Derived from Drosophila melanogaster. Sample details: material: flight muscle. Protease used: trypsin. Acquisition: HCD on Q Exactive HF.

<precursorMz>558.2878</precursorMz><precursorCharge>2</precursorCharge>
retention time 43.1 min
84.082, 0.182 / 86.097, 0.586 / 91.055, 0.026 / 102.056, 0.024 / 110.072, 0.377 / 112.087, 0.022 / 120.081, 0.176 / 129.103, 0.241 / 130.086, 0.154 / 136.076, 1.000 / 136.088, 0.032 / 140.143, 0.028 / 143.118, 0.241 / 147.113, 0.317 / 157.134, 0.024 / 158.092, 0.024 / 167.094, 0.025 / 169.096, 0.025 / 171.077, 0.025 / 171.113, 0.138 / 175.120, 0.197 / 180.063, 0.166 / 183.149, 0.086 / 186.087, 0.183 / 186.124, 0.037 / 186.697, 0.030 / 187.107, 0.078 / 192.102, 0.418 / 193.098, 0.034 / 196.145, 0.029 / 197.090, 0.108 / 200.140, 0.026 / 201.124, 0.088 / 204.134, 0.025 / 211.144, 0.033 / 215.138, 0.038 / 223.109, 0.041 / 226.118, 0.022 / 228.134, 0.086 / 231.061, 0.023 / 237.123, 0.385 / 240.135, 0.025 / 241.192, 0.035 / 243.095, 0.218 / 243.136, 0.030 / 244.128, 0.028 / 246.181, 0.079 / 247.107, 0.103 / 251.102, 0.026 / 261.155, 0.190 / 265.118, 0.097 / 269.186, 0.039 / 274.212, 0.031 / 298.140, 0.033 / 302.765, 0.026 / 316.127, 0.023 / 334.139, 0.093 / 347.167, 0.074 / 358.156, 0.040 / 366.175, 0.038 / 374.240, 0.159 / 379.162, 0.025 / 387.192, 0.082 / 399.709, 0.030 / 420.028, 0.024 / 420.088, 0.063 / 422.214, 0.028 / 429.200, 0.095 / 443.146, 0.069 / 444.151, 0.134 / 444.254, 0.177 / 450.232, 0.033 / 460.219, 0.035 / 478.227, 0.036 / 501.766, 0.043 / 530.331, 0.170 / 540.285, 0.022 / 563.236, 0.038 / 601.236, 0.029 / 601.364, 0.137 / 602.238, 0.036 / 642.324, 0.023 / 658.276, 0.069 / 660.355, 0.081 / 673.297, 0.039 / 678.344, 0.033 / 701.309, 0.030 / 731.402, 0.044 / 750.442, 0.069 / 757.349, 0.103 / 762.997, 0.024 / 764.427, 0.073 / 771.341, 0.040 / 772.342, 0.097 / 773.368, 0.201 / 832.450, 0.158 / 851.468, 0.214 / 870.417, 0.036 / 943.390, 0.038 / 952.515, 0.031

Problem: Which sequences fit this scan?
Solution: YTSYAGVINK
Conf.: 90%
Competing matches: nothing close

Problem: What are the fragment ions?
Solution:
immonium K-NH3	84.08
immonium L/I	86.10
y1-H2O	129.10
y1-NH3	130.09
immonium Y	136.08
y1	147.11
int(AGV)	228.13
a2	237.12
y2-NH3	244.13
b2-H2O	247.11
y2	261.16
b2	265.12
b3-H2O	334.14
y3	374.24
int(SYAG)	379.16
y5	530.33
y6	601.36
y7	764.43
y8	851.47
y9	952.52

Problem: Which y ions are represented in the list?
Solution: y1, y2, y3, y5, y6, y7, y8 and y9.

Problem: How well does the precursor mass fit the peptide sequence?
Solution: The theoretical m/z is 558.2902, which gives an error of -4.3 ppm.